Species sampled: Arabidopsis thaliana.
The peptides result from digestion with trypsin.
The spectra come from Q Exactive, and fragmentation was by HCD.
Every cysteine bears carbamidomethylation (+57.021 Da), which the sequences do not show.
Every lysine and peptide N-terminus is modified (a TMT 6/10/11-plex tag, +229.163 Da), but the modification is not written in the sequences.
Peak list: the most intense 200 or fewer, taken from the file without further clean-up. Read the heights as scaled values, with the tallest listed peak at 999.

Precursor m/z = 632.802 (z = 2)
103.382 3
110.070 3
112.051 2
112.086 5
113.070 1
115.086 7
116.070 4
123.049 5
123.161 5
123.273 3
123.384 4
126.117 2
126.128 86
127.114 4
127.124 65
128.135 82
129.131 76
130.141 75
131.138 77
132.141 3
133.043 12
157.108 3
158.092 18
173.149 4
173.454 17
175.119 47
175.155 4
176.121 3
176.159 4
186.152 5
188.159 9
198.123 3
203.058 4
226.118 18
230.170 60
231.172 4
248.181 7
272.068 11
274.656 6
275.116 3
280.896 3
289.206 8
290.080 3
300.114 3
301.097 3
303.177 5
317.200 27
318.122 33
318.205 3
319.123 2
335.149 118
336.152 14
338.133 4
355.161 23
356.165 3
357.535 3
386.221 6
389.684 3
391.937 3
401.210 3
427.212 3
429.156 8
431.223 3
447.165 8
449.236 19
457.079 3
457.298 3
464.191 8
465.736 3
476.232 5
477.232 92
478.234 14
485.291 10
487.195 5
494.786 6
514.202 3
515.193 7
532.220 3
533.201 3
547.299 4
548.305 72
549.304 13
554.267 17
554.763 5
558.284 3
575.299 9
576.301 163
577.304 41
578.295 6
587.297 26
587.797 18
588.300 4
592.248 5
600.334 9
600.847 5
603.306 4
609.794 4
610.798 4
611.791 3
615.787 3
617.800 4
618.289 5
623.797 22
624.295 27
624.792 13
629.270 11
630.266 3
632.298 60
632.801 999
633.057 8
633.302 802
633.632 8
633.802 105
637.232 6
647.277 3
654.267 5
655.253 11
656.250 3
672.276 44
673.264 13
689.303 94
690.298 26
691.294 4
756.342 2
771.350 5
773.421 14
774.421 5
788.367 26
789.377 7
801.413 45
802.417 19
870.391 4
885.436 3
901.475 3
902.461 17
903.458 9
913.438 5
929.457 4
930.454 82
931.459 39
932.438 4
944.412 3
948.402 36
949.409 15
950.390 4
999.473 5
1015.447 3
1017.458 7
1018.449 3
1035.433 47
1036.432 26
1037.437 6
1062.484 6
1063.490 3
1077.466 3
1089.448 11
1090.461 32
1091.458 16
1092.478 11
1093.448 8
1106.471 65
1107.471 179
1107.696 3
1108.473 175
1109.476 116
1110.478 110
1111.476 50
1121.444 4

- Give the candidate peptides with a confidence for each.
  SCVPQECR, 99%

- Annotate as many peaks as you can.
  175.119 y1, 335.149 y2, 464.191 y3, 592.248 y4, 689.303 y5, 788.367 y6, 948.402 y7, 317.200 b1, 477.232 b2, 576.301 b3, 801.413 b5, 930.454 b6, 157.108 y1-H2O, 158.092 y1-NH3, 318.122 y2-NH3, 447.165 y3-NH3, 672.276 y5-NH3, 771.350 y6-NH3, 289.206 a1, 449.236 a2, 548.305 a3, 773.421 a5, 902.461 a6, 623.797 precursor-H2O 2+, 632.801 precursor 2+, 198.123 int. PQ-CO, 226.118 int. PQ, 272.068 int. EC-H2O, 290.080 int. EC, 355.161 int. PQE, 515.193 int. PQEC, 112.086 immonium R-NH3, 133.043 immonium C(cam), 230.170 whole tag, 126.117 reporter ion, 126.128 reporter ion, 127.124 reporter ion, 128.135 reporter ion, 129.131 reporter ion, 130.141 reporter ion, 131.138 reporter ion, 132.141 reporter ion M+1, 176.121 y1 M+1, 231.172 whole tag M+1, 318.205 b1 M+1, 319.123 y2-NH3 M+1, 336.152 y2 M+1, 356.165 int. PQE M+1, 478.234 b2 M+1, 549.304 a3 M+1, 577.304 b3 M+1, 624.295 precursor-H2O 2+ M+1, 624.792 precursor-H2O 2+ M+2, 633.302 precursor 2+ M+1, 633.802 precursor 2+ M+2, 774.421 a5 M+1, 789.377 y6 M+1, 802.417 b5 M+1, 903.458 a6 M+1, 931.459 b6 M+1, 949.409 y7 M+1